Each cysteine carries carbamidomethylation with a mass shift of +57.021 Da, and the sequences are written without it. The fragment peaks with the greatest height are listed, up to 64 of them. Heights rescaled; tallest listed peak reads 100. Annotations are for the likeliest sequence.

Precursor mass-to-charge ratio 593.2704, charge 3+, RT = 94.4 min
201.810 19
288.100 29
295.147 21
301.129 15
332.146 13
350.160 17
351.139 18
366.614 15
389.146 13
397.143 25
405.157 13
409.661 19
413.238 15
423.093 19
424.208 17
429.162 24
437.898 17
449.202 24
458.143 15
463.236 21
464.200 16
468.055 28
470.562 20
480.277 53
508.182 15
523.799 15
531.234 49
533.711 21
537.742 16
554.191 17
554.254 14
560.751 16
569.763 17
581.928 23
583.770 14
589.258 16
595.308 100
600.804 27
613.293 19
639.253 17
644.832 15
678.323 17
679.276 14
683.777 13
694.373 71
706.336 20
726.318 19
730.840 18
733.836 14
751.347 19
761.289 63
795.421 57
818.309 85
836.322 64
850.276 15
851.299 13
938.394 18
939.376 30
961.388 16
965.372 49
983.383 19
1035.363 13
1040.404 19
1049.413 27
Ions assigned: {"480.277": "y4", "595.308": "y5", "694.373": "y6", "795.421": "y7", "751.347": "y13++", "836.322": "b7", "983.383": "b8", "463.236": "y8-NH3++", "761.289": "b6-H2O", "818.309": "b7-H2O", "409.661": "b7-H2O++", "965.372": "b8-H2O", "533.711": "b9-H2O++", "301.129": "int(YH)", "397.143": "int(HSDG)", "449.202": "int(VDFS)"}
Peptide call: EFYHSDGFTVDFSVK - probable
Formula: C83H112N18O26 | Error: -5.7 ppm | Explained intensity: 44% | Bonds covered: 6 of 14 | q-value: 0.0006 | Measured neutral mass: 1776.789 Da

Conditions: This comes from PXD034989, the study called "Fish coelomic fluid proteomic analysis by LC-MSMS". Proteolysis: trypsin. MS instrument: timsTOF Pro.